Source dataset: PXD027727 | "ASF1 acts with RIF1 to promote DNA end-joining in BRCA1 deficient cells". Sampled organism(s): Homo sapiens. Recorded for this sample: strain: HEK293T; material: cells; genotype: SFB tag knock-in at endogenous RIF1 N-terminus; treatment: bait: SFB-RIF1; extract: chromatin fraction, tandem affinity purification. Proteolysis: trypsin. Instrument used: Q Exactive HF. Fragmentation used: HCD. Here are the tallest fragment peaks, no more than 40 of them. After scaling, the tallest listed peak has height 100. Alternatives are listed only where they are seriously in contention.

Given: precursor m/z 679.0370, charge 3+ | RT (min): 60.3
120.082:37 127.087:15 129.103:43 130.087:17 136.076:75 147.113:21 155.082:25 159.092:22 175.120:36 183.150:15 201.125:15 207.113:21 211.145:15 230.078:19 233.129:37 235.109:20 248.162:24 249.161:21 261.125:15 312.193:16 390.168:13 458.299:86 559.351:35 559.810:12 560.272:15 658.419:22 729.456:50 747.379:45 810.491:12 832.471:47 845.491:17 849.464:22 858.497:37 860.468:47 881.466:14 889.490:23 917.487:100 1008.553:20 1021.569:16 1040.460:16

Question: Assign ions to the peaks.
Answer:
| m/z | ion |
|---|---|
| 147.113 | y1 |
| 248.162 | y2 |
| 458.299 | y4 |
| 559.351 | y5 |
| 658.419 | y6 |
| 729.456 | y7 |
| 858.497 | y8 |
| 1021.569 | y9 |
| 559.810 | y10^2 |
| 747.379 | b6 |
| 860.468 | b7 |
| 917.487 | b8 |
| 129.103 | y1-H2O |
| 130.087 | y1-NH3 |
| 127.087 | b2-NH3^2 |
| 832.471 | a7 |
| 889.490 | a8 |
| 155.082 | internal GP |
| 183.150 | internal PL-CO |
| 201.125 | internal VT |
| 211.145 | internal PL |
| 233.129 | internal PY-CO |
| 261.125 | internal PY |
| 312.193 | internal TPL |
| 390.168 | internal PYE |
| 560.272 | internal PYEAV |
| 136.076 | imm(Y) |

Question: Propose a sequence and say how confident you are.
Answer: LREQYGLGPYEAVTPLTK
Estimated probability: 99%

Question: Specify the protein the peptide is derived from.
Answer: TP53-binding protein 1 (TP53BP1, Q12888), residues 1596 to 1613.